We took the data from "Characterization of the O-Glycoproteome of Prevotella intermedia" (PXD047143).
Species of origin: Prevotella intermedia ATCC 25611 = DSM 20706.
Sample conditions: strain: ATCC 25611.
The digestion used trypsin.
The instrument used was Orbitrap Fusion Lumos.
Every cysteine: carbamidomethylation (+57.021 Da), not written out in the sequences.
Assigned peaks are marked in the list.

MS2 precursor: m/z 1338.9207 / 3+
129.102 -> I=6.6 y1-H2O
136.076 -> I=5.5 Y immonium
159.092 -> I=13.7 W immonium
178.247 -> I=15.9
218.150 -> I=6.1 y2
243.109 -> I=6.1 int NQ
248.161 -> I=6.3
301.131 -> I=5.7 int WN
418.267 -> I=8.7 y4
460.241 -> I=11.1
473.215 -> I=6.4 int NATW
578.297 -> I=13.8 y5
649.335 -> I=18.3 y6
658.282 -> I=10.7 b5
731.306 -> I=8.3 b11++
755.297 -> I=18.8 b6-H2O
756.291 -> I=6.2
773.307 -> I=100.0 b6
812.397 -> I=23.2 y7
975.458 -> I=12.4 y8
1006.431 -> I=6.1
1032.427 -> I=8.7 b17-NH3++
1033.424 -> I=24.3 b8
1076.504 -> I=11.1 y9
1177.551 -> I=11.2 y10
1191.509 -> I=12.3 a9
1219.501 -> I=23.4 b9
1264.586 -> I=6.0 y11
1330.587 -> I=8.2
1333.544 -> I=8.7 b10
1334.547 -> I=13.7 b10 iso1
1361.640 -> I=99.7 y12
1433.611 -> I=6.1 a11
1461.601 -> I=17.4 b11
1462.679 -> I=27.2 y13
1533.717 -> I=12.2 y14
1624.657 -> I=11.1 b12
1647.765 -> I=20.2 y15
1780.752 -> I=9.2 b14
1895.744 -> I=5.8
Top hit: EDREQDPYWNQYGVDNATWNATPSTTYYACSLAK
Chance of being right: 99%
Alternative assignments: none
Chemical formula: C176H248N46O61S; Precursor mass error: -0.9 ppm; Intensity explained: 91%; Bonds covered: 21 of 33